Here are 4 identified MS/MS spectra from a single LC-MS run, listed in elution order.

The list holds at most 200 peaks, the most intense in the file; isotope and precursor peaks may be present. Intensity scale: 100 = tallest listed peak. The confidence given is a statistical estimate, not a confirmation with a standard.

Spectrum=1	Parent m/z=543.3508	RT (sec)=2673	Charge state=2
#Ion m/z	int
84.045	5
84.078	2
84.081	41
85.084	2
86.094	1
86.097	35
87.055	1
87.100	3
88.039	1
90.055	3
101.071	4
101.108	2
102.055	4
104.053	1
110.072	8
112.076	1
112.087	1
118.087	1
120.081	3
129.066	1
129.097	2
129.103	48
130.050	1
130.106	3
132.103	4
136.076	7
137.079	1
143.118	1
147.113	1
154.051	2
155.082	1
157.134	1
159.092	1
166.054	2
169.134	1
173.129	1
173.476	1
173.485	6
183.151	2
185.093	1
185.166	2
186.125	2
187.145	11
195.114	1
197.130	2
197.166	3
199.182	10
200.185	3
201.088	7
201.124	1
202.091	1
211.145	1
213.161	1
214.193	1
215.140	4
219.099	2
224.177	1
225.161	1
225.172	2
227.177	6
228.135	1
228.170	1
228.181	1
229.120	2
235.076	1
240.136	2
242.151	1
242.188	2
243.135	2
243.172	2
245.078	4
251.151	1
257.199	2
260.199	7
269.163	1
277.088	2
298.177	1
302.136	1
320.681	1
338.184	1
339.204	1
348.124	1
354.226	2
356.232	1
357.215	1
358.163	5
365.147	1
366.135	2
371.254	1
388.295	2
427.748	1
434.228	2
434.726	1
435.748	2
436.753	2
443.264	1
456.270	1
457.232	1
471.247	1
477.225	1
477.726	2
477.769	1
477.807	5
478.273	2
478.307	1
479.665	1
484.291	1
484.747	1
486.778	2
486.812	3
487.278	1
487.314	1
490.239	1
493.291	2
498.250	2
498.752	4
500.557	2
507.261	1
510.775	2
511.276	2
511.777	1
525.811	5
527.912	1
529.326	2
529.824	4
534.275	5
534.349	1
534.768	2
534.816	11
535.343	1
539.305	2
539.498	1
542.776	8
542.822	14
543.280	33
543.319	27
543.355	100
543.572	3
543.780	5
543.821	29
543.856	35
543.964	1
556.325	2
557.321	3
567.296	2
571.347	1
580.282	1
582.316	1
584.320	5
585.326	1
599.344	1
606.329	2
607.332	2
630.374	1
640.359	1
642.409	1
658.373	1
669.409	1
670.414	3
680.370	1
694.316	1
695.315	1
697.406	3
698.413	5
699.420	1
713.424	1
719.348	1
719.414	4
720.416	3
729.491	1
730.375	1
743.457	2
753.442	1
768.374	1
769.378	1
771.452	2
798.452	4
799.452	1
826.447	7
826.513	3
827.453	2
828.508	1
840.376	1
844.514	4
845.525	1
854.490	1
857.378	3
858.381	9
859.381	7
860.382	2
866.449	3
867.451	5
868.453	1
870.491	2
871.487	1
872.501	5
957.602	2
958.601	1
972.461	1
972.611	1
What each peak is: 132.103 -> y1; 260.199 -> y2; 388.295 -> y3; 729.491 -> y6; 844.514 -> y7; 957.602 -> y8; 242.188 -> b2; 357.215 -> b3; 599.344 -> b5; 698.413 -> b6; 826.513 -> b7; 477.807 -> b8(2+); 243.172 -> y2-NH3; 224.177 -> b2-H2O; 225.161 -> b2-NH3; 339.204 -> b3-H2O; 582.316 -> b5-NH3; 101.108 -> a1; 214.193 -> a2; 571.347 -> a5; 670.414 -> a6; 534.349 -> precursor-H2O(2+); 543.355 -> precursor(2+); 84.045 -> Imm-E-H2O; 84.081 -> Imm-K-NH3; 86.097 -> Imm-L/I; 88.039 -> Imm-D; 102.055 -> Imm-E; 85.084 -> Imm-K-NH3 13C; 87.100 -> Imm-L/I 13C; 478.307 -> b8(2+) 13C; 699.420 -> b6 13C; 845.525 -> y7 13C; 958.601 -> y8 13C
Likeliest peptide: KLDELVKKI
Estimated probability: 99%
Other possibilities: n/a
Intensity explained: 31%
Order taken from the database: E4-L5
Probably mixed in: KINSYLM(ox)EA (2+, m/z 542.77): 90.055 -> y1; 219.099 -> y2; 356.232 -> b3; 366.135 -> y3; 443.264 -> b4; 606.329 -> b5; 719.414 -> b6; 866.449 -> b7

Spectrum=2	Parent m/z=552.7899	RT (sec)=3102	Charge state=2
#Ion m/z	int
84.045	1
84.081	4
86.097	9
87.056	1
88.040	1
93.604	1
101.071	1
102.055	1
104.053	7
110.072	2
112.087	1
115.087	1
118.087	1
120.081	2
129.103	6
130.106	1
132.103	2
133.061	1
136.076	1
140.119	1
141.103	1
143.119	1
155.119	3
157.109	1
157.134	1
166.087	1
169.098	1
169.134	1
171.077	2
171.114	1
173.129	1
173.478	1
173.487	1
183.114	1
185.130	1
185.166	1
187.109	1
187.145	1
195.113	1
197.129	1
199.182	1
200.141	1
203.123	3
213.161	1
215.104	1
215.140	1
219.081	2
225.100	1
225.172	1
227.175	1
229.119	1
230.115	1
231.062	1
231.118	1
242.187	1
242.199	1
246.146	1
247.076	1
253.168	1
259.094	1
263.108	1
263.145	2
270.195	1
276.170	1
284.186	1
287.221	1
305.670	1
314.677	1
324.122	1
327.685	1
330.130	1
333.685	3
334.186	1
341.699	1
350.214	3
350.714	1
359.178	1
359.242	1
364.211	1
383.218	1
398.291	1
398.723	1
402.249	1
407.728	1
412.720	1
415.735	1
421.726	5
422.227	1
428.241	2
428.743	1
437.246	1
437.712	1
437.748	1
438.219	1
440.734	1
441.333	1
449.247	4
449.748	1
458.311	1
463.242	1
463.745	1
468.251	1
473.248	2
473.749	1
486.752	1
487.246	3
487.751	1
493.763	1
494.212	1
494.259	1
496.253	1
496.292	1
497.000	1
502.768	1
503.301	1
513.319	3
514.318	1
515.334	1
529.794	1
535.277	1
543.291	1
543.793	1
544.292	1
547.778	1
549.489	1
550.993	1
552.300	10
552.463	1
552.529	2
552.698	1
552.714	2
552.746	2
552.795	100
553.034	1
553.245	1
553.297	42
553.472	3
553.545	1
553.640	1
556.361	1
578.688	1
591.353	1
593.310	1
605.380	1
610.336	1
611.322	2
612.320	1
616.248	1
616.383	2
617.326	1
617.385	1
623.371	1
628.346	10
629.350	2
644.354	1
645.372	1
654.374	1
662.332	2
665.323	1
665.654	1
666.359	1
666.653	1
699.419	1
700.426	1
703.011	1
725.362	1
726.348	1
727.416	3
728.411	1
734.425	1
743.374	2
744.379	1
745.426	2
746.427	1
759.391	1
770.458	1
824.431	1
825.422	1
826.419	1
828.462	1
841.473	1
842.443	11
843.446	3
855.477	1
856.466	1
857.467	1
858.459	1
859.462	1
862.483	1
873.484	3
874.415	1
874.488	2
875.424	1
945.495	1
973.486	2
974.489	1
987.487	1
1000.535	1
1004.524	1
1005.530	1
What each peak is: 132.103 -> y1; 263.145 -> y2; 270.195 -> b2; 398.291 -> b3; 513.319 -> b4; 628.346 -> b5; 314.677 -> b5(2+); 727.416 -> b6; 364.211 -> b6(2+); 842.443 -> b7; 421.726 -> b7(2+); 973.486 -> b8; 487.246 -> b8(2+); 253.168 -> b2-NH3; 496.292 -> b4-NH3; 610.336 -> b5-H2O; 611.322 -> b5-NH3; 305.670 -> b5-H2O(2+); 824.431 -> b7-H2O; 825.422 -> b7-NH3; 412.720 -> b7-H2O(2+); 242.199 -> a2; 699.419 -> a6; 945.495 -> a8; 543.793 -> precursor-H2O(2+); 552.795 -> precursor(2+); 187.109 -> int. DV-CO; 215.104 -> int. DV; 219.081 -> int. DM-CO; 231.062 -> int. DD; 242.187 -> int. LK; 247.076 -> int. DM; 330.130 -> int. DDV; 84.081 -> Imm-K-NH3; 86.097 -> Imm-L/I; 88.040 -> Imm-D; 104.053 -> Imm-M; 112.087 -> Imm-R-NH3; 422.227 -> b7(2+) 13C; 487.751 -> b8(2+) 13C; 514.318 -> b4 13C; 544.292 -> precursor-H2O(2+) 13C; 553.297 -> precursor(2+) 13C; 612.320 -> b5-NH3 13C; 629.350 -> b5 13C; 700.426 -> a6 13C; 826.419 -> b7-NH3 13C; 843.446 -> b7 13C; 974.489 -> b8 13C
Likeliest peptide: RLKDDVDML
Estimated probability: 99%
Other possibilities: n/a
Intensity explained: 64%
Order taken from the database: R1-L2
Probably mixed in: VMQETLRNL (2+, m/z 552.30): 231.118 -> b2; 246.146 -> y2; 359.178 -> b3; 402.249 -> y3; 515.334 -> y4; 616.383 -> y5; 745.426 -> y6; 858.459 -> b7; 873.484 -> y7; 1004.524 -> y8

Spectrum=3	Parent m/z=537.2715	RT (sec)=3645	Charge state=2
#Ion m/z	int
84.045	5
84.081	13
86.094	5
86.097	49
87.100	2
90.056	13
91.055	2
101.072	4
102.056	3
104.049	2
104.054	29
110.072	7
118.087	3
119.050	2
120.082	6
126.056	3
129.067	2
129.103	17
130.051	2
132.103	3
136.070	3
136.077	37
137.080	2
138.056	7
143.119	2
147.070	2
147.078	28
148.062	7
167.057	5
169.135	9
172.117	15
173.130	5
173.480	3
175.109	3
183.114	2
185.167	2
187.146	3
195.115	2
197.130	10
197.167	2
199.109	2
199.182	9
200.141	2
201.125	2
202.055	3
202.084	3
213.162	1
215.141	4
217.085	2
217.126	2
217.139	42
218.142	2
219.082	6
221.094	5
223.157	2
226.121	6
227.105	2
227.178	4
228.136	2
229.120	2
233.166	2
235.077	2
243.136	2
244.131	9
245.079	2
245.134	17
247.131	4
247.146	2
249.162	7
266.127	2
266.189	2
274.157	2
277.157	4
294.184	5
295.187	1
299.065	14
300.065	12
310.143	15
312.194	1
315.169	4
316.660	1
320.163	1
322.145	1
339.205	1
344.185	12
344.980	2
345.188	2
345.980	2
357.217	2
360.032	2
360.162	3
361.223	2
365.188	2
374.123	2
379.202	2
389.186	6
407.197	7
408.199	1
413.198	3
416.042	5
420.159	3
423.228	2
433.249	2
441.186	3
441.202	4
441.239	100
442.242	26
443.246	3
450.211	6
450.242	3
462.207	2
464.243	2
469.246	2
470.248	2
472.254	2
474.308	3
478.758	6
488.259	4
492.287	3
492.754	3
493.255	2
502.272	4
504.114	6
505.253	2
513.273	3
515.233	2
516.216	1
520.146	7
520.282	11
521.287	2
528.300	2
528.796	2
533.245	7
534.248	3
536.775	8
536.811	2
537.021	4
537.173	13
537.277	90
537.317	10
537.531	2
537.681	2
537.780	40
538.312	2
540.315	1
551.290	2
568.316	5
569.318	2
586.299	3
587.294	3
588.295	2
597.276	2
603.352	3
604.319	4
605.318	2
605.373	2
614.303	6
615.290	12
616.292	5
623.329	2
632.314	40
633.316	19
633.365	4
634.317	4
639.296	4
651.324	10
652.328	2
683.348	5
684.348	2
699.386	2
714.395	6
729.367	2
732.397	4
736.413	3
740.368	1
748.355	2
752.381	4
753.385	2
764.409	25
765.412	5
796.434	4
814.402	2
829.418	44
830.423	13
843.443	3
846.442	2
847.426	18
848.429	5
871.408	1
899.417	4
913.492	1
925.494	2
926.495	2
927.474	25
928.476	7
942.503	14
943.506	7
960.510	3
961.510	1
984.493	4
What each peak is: 90.056 -> y1; 147.078 -> y2; 310.143 -> y3; 423.228 -> y4; 586.299 -> y5; 714.395 -> y6; 829.418 -> y7; 942.503 -> y8; 245.134 -> b2; 360.162 -> b3; 488.259 -> b4; 651.324 -> b5; 764.409 -> b6; 927.474 -> b7; 464.243 -> b7(2+); 984.493 -> b8; 492.754 -> b8(2+); 129.067 -> y2-H2O; 217.139 -> a2; 623.329 -> a5; 736.413 -> a6; 537.277 -> precursor(2+); 357.217 -> int. LDK; 407.197 -> int. DKY; 520.282 -> int. LDKY; 568.316 -> int. KYIY; 84.081 -> Imm-K-NH3; 86.097 -> Imm-L/I; 104.054 -> Imm-M; 136.077 -> Imm-Y; 87.100 -> Imm-L/I 13C; 137.080 -> Imm-Y 13C; 218.142 -> a2 13C; 408.199 -> int. DKY 13C; 493.255 -> b8(2+) 13C; 521.287 -> int. LDKY 13C; 569.318 -> int. KYIY 13C; 652.328 -> b5 13C; 765.412 -> b6 13C; 830.423 -> y7 13C; 928.476 -> b7 13C; 943.506 -> y8 13C
Likeliest peptide: MLDKYIYGA
Estimated probability: 99%
Other possibilities: n/a
Intensity explained: 41%
Order taken from the database: none

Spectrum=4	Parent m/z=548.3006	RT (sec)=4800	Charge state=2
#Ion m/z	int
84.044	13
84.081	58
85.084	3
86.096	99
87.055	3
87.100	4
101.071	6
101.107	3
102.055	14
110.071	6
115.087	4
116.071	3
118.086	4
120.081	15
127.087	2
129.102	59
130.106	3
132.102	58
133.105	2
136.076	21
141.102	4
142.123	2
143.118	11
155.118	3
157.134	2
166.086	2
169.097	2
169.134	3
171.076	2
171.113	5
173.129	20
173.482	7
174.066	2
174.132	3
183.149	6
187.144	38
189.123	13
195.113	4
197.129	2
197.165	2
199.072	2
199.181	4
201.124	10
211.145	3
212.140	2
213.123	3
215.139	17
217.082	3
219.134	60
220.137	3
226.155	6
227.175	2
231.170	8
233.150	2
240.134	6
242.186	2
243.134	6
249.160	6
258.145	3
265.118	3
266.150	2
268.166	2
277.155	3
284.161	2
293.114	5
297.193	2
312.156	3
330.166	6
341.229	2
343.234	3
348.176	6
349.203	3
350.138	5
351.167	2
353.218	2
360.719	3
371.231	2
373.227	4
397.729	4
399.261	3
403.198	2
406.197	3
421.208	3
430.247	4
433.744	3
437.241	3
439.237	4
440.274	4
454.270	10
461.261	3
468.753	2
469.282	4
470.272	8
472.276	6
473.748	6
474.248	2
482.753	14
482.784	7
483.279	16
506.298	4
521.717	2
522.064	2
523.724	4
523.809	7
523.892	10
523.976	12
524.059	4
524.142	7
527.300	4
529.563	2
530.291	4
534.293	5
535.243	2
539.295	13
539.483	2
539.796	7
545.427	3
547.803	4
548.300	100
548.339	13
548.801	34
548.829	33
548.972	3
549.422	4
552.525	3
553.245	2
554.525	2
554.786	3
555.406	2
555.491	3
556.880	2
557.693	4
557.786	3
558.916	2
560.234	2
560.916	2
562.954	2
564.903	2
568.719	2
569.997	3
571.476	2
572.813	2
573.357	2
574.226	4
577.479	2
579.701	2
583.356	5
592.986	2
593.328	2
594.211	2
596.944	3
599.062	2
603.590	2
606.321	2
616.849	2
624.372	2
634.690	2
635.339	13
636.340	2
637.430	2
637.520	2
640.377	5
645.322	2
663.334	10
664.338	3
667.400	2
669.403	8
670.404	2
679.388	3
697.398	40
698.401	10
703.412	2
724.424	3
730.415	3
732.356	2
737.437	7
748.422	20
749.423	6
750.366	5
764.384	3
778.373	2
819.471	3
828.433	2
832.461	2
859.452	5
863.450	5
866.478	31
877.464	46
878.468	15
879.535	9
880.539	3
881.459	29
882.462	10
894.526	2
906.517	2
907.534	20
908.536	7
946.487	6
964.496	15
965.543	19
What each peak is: 132.102 -> y1; 219.134 -> y2; 348.176 -> y3; 461.261 -> y4; 881.459 -> y7; 215.139 -> b2; 343.234 -> b3; 472.276 -> b4; 635.339 -> b5; 748.422 -> b6; 877.464 -> b7; 439.237 -> b7(2+); 964.496 -> b8; 482.753 -> b8(2+); 201.124 -> y2-H2O; 330.166 -> y3-H2O; 863.450 -> y7-H2O; 197.129 -> b2-H2O; 454.270 -> b4-H2O; 730.415 -> b6-H2O; 859.452 -> b7-H2O; 946.487 -> b8-H2O; 473.748 -> b8-H2O(2+); 187.144 -> a2; 539.295 -> precursor-H2O(2+); 548.300 -> precursor(2+); 199.072 -> int. ES-H2O; 217.082 -> int. ES; 240.134 -> int. KE-H2O; 242.186 -> int. LK; 243.134 -> int. LE; 249.160 -> int. YL-CO; 258.145 -> int. KE; 265.118 -> int. EY-CO; 277.155 -> int. YL; 293.114 -> int. EY; 353.218 -> int. LKE-H2O; 371.231 -> int. LKE; 403.198 -> int. KEY-H2O; 406.197 -> int. EYL; 421.208 -> int. KEY; 534.293 -> int. LKEY; 535.243 -> int. EYLE; 84.044 -> Imm-E-H2O; 84.081 -> Imm-K-NH3; 86.096 -> Imm-L/I; 101.107 -> Imm-K; 102.055 -> Imm-E; 136.076 -> Imm-Y; 85.084 -> Imm-K-NH3 13C; 87.100 -> Imm-L/I 13C; 133.105 -> y1 13C; 220.137 -> y2 13C; 474.248 -> b8-H2O(2+) 13C; 539.796 -> precursor-H2O(2+) 13C; 548.801 -> precursor(2+) 13C; 636.340 -> b5 13C; 749.423 -> b6 13C; 878.468 -> b7 13C; 882.462 -> y7 13C
Likeliest peptide: TLKEYLESL
Estimated probability: 99%
Other possibilities: n/a
Intensity explained: 54%
Order taken from the database: T1-L2

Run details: Sample: Homo sapiens. Conditions of this sample: run type: fraction series; strain: SK-N-MC expressing HLA-A*02:01; material: cells; health: Ewing sarcoma; treatment: interferon gamma; dose: 100 IU/mL; time: 24 h; extract: HLA class I peptides (bb7.2 immunoprecipitation); fraction: 9. No protease was used to prepare these peptides. Acquired on Orbitrap Fusion with HCD.